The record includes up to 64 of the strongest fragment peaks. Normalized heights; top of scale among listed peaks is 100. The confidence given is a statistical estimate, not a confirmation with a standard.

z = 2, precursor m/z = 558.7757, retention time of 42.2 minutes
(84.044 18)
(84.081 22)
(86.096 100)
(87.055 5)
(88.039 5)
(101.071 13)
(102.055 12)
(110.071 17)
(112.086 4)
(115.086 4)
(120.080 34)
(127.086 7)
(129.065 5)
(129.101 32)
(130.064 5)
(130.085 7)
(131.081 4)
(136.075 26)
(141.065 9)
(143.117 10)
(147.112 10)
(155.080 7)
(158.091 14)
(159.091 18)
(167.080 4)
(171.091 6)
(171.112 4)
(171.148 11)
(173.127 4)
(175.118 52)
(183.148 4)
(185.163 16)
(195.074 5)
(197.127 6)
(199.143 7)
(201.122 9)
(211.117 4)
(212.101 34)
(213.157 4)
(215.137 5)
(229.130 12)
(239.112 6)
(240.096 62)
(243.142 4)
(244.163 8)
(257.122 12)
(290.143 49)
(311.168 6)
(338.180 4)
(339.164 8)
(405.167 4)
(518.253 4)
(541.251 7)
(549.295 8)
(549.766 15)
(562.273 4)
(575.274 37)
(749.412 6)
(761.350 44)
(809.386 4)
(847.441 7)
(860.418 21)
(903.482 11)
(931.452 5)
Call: (+57.02)-QAVWGLDDR, 35%
Neutral mass: 1115.537 Da
Fragment matches: 175.118 = y1 +R, 290.143 = y2 +D, 405.167 = y3 +D, 518.253 = y4 +L, 575.274 = y5 +G, 761.350 = y6 +W, 860.418 = y7 +V, 931.452 = y8 +A, 257.122 = b2 +(+57.02)-QA, 239.112 = b2-H2O, 240.096 = b2-NH3, 338.180 = b3-H2O, 339.164 = b3-NH3, 809.386 = b7-H2O, 158.091 = a1, 229.130 = a2, 549.766 = precursor-H2O 2+, 143.117 = int AV-CO, 171.112 = int AV, 84.044 = Imm-Q-NH3, 86.096 = Imm-L/I, 88.039 = Imm-D, 101.071 = Imm-Q, 112.086 = Imm-R-NH3, 159.091 = Imm-W

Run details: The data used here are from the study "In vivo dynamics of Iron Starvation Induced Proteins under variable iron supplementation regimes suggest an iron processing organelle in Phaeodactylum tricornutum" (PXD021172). The material is from Phaeodactylum tricornutum. Sample details: material: cells. Digestion was done with trypsin. MS used: Q Exactive Plus.